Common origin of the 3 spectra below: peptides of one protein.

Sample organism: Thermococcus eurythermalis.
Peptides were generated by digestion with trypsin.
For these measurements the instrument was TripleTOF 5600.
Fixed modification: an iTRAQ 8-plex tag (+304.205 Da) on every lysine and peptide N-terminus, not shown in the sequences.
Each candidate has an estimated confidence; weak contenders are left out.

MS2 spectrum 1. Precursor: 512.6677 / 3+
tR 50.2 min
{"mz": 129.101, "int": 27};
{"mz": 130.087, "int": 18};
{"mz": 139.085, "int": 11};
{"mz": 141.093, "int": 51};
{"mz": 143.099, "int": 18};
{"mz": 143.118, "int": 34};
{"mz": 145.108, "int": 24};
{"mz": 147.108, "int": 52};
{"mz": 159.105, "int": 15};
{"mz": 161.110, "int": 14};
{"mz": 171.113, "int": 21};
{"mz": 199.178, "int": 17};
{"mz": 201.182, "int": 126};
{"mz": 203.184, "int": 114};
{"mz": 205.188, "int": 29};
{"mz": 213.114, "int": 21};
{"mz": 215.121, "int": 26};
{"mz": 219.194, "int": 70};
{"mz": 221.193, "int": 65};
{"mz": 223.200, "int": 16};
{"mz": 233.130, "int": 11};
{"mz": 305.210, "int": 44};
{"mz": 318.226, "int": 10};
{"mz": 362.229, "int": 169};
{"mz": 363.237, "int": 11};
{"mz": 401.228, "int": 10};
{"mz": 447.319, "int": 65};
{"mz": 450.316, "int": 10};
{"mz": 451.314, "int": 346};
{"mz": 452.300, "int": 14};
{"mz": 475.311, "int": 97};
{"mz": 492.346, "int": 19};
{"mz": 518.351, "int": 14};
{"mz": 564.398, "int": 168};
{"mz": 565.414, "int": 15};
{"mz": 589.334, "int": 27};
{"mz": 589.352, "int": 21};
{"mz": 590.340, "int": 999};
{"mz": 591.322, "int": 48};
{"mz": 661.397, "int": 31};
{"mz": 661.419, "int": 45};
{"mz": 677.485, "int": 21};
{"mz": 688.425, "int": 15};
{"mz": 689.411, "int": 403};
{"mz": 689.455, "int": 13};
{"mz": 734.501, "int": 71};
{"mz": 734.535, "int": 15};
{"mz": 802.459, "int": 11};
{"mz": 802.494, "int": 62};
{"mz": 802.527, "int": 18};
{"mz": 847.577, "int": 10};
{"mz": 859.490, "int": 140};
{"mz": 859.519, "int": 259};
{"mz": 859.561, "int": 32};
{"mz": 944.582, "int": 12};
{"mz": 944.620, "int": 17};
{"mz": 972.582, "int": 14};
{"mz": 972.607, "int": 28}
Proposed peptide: GLDVLGLIK
Confidence: confident, 99%
Explained peaks: 451.314 = y1 +K; 564.398 = y2 +I; 677.485 = y3 +L; 734.501 = y4 +G; 847.577 = y5 +L; 362.229 = b1 +G; 475.311 = b2 +L; 590.340 = b3 +D; 689.411 = b4 +V; 802.494 = b5 +L; 859.519 = b6 +G; 972.607 = b7 +L; 447.319 = a2; 661.419 = a4; 143.118 = LG-CO internal; 171.113 = LG internal; 305.210 = whole tag; 363.237 = b1 isotope

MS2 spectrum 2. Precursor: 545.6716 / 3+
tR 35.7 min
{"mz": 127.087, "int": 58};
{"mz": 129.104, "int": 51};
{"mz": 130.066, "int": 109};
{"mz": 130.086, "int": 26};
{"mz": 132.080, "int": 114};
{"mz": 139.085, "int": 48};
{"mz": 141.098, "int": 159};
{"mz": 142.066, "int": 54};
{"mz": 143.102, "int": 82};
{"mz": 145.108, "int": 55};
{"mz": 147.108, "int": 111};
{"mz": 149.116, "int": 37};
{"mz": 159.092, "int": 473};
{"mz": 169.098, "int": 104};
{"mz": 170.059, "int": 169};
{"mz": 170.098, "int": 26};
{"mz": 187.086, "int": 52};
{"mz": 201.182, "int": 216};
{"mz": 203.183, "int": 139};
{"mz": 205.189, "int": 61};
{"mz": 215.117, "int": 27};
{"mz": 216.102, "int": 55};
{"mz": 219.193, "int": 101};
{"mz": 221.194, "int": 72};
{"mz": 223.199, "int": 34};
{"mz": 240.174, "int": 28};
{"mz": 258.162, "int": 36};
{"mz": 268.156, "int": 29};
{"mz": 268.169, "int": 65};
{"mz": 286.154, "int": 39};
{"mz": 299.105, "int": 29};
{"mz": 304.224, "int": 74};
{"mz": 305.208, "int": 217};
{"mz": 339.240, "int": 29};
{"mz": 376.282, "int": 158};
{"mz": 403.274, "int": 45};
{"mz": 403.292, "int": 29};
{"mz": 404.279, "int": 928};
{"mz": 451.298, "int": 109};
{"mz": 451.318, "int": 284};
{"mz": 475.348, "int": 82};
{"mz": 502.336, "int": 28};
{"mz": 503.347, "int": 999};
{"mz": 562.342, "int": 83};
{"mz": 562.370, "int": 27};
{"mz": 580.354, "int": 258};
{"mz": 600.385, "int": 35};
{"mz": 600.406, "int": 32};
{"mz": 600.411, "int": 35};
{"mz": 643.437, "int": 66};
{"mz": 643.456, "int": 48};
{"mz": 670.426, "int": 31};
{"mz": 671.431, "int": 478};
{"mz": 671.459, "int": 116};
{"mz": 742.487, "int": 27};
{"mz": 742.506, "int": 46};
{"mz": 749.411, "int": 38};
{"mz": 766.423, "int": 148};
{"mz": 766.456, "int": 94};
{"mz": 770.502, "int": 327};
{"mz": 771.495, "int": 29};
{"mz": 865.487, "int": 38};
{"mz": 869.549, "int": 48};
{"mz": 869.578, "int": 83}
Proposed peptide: VVPAVVWEK
Confidence: confident, 99%
Explained peaks: 451.318 = y1 +K; 580.354 = y2 +E; 766.456 = y3 +W; 865.487 = y4 +V; 404.279 = b1 +V; 503.347 = b2 +V; 600.406 = b3 +P; 671.431 = b4 +A; 770.502 = b5 +V; 869.578 = b6 +V; 562.342 = y2-H2O; 749.411 = y3-NH3; 376.282 = a1; 475.348 = a2; 643.437 = a4; 742.506 = a5; 141.098 = PA-CO internal; 169.098 = PA internal; 258.162 = VW-CO internal; 268.169 = VPA internal; 286.154 = VW internal; 159.092 = imm. W; 305.208 = whole tag; 170.098 = PA internal isotope; 771.495 = b5 isotope

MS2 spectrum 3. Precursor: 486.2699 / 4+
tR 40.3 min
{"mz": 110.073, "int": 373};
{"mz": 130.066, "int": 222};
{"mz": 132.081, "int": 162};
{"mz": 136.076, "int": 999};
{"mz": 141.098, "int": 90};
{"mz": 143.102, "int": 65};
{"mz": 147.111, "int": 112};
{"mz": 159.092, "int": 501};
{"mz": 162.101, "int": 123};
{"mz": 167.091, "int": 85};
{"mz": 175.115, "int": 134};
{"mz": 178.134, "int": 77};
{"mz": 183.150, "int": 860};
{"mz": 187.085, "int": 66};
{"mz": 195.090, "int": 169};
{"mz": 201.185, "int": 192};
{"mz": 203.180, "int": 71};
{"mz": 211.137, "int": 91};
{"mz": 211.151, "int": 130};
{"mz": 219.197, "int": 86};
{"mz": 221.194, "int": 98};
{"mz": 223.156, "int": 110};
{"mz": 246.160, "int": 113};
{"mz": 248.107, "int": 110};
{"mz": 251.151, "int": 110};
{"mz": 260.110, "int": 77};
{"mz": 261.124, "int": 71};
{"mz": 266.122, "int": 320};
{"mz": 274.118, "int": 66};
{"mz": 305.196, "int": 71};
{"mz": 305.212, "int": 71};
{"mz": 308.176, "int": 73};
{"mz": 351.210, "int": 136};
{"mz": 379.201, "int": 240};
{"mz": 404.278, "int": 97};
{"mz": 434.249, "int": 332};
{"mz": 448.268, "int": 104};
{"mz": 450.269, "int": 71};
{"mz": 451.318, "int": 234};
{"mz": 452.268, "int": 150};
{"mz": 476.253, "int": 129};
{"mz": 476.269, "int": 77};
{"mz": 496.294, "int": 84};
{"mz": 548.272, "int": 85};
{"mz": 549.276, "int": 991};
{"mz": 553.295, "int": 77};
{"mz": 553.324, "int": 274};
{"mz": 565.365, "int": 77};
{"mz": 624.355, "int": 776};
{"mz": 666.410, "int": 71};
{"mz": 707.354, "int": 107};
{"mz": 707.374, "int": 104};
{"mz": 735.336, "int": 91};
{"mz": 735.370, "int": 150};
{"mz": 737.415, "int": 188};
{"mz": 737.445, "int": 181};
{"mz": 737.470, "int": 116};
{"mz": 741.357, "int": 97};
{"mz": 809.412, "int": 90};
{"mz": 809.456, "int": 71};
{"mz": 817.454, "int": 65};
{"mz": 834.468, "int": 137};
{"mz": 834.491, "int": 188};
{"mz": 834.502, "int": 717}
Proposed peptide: EDWYPIPIAGHIAR
Confidence: probable, 90%
Explained peaks: 175.115 = y1 +R; 246.160 = y2 +A; 496.294 = y4 +HI; 553.324 = y5 +G; 624.355 = y6 +A; 737.445 = y7 +I; 834.491 = y8 +P; 434.249 = b1 +E; 549.276 = b2 +D; 735.370 = b3 +W; 817.454 = y8-NH3; 707.374 = a3; 167.091 = GH-CO internal; 195.090 = GH internal; 223.156 = HI-CO internal; 251.151 = HI internal; 261.124 = YP internal; 266.122 = AGH internal; 308.176 = GHI internal; 379.201 = IAGH internal; 476.253 = PIAGH internal; 110.073 = imm. H; 136.076 = imm. Y; 159.092 = imm. W; 305.212 = whole tag

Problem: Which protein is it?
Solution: Radical SAM core domain-containing protein (TEU_01410, A0A097QRK0).

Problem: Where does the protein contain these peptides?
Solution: VVPAVVWEK (65-73), EDWYPIPIAGHIAR (354-367), GLDVLGLIK (457-465).

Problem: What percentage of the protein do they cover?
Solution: 5% (32 of 591 residues).